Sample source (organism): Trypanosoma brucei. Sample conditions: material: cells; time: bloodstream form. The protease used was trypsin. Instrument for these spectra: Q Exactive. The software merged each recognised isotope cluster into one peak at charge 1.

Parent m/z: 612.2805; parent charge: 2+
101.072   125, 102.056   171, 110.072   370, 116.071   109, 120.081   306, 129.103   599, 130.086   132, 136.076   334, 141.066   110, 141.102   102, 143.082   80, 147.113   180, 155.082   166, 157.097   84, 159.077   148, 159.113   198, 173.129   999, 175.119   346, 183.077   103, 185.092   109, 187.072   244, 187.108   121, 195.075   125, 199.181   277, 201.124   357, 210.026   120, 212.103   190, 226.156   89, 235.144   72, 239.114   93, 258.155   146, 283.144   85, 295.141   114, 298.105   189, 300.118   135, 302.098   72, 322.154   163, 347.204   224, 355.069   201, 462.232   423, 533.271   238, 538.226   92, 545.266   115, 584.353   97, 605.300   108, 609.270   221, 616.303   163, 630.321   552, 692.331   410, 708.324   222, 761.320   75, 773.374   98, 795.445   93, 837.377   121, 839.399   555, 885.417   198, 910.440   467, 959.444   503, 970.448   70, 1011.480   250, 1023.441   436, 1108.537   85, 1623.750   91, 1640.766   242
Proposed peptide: TVGEEVATDM[Oxidation]R
Reliability: very high, 99%
Other candidates: none in contention
Modifications: oxidation on M10; Molecular formula: C48H82N14O21S; Precursor mass error: -2.9 ppm; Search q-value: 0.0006; Observed mass: 1222.546 Da; Stretches of unproven order: T1-V2, G3-E4, T8-D9
Peak labels:
173.129	a2
959.444	y9-CH4SO
1023.441	y9
201.124	b2
175.119	y1
708.324	y6
609.270	y5
102.056	Imm-E
322.154	y2
258.155	y2-CH4SO
837.377	y7
545.266	y5-CH4SO
773.374	y7-CH4SO
538.226	y4